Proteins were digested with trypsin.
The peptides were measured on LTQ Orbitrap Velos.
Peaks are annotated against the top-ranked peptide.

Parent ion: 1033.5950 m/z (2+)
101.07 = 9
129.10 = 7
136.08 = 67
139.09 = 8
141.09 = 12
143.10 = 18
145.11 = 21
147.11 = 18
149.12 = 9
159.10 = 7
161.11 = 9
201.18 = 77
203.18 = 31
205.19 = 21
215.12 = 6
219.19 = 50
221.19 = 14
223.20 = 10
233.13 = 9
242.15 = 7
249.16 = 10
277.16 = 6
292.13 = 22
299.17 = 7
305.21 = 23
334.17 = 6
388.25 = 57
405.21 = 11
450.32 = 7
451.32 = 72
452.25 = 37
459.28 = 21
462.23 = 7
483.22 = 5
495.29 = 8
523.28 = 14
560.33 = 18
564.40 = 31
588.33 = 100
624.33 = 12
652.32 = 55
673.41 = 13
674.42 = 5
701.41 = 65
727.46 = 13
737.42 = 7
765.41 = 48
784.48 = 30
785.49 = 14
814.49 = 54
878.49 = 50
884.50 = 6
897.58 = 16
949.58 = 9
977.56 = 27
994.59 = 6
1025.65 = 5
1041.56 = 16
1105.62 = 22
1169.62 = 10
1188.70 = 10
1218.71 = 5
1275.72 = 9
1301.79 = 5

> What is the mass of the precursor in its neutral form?
2065.175 Da, found by subtracting 1.00728 from the m/z and multiplying the difference by 2.

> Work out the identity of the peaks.
451.32 y1, 564.40 y2, 727.46 y3, 784.48 y4, 897.58 y5, 1188.70 y7, 452.25 b1, 523.28 b2, 652.32 b3, 765.41 b4, 878.49 b5, 1041.56 b6, 1169.62 b7, 459.28 b2-CH4SO, 588.33 b3-CH4SO, 701.41 b4-CH4SO, 814.49 b5-CH4SO, 977.56 b6-CH4SO, 1105.62 b7-CH4SO, 1275.72 b9-CH4SO, 495.29 a2, 624.33 a3, 299.17 QLG internal, 334.17 LGY internal, 405.21 LYQ internal, 462.23 YQLG internal, 101.07 imm(Q), 136.08 imm(Y), 305.21 whole tag

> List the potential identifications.
(itraq8)-M(ox)AEILYQLGYIK(itraq8), probability 99%